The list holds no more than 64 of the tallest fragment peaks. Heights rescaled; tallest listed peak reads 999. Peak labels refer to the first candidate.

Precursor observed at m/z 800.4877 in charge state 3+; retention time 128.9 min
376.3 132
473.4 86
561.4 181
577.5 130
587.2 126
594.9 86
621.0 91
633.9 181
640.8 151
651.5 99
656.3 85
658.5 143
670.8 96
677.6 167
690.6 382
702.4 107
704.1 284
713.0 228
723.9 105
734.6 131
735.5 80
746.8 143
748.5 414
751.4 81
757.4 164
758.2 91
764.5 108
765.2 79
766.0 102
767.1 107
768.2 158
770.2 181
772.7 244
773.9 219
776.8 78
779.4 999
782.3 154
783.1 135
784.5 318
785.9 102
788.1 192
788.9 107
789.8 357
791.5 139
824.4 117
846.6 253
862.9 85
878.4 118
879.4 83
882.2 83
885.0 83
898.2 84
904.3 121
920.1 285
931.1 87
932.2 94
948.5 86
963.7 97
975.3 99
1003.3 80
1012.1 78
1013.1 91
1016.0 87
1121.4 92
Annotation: {"376.3": "y1 +K(+229.16)", "561.4": "y3 +GQ", "690.6": "y4 +E", "577.5": "b6 2+", "633.9": "b7 2+ +L", "677.6": "b8 2+ +S", "713.0": "b9 2+ +A", "748.5": "b10 2+ +A", "920.1": "b13 2+ +TIE", "948.5": "b14 2+ +G"}
Ranking:
#1 (+229.16)-K(+229.16)PIVEQLSAATIEGQK(+229.16) | confident
Modifications: a TMT 6/10/11-plex tag on the N-terminus, a TMT 6/10/11-plex tag on K1 and a TMT 6/10/11-plex tag on K16
Molecular formula: C99[13C]12H190N23[15N]3O31
Theoretical neutral mass: 2398.4404 Da
Error: +0.4 ppm
Intensity explained: 22%
Backbone bonds with an ion: 9 of 15
From protein: DNA-binding protein RFX7 (RFX7, Q2KHR2)
Residues: 674-689
Taxon: Homo sapiens
Observed mass: 2398.441 Da

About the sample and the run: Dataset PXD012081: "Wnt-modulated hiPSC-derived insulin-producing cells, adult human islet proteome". Source species: Homo sapiens. Sample details: run type: fraction series; material: hiPSC-derived pancreatic endocrine cells and adult pancreatic islets (mixed in TMT pool); extract: basic pH reversed-phase peptide fraction. Digestion was done with trypsin. Fragmentation was carried out by CID, with Orbitrap Fusion as the instrument. Fragment tolerance: 0.5 m/z.